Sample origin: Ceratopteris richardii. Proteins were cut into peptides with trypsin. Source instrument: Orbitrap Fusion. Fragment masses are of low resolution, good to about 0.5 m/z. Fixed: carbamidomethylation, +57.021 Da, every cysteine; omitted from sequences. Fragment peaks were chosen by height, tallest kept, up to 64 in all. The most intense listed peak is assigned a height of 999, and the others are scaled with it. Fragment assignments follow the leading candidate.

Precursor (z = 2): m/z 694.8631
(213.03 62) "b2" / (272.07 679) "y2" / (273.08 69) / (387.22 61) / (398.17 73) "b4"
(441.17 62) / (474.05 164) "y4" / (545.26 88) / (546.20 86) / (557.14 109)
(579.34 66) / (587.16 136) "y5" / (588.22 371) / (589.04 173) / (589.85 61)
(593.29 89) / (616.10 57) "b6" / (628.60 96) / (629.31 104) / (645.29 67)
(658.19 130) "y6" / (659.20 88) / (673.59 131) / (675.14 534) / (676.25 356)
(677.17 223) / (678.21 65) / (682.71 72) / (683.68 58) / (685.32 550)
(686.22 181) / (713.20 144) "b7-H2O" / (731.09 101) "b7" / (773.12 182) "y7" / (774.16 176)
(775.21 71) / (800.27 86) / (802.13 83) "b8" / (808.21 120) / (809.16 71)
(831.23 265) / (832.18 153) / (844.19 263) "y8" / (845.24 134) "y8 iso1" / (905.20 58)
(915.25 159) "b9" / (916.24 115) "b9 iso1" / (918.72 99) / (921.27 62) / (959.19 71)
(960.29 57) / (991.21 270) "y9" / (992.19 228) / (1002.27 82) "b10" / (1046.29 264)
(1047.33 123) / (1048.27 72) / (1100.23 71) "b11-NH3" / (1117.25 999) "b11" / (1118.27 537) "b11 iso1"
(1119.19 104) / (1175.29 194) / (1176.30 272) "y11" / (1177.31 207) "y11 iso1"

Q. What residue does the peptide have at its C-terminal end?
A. Arginine (R).

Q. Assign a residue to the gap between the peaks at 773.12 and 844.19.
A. The step is 71.07; alanine (A) has residue mass 71.04 and matches it.

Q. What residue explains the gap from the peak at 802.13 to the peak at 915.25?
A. The gap comes to 113.12. The residue that fits is leucine or isoleucine (L/I), residue mass 113.08.

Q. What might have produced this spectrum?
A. LVGQFADALSDPR
Match probability: 99%

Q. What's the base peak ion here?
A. The ion b11 gives the peak at m/z 1117.25; it corresponds to the first 11 residues (LVGQFADALSD), charge 1+.

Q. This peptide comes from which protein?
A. Catalase (KP509_22G053600, A0A8T2S690), residues 446 to 458.

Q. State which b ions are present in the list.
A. b2, b4, b6, b7, b8, b9, b10 and b11.

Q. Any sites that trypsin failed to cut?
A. It has none.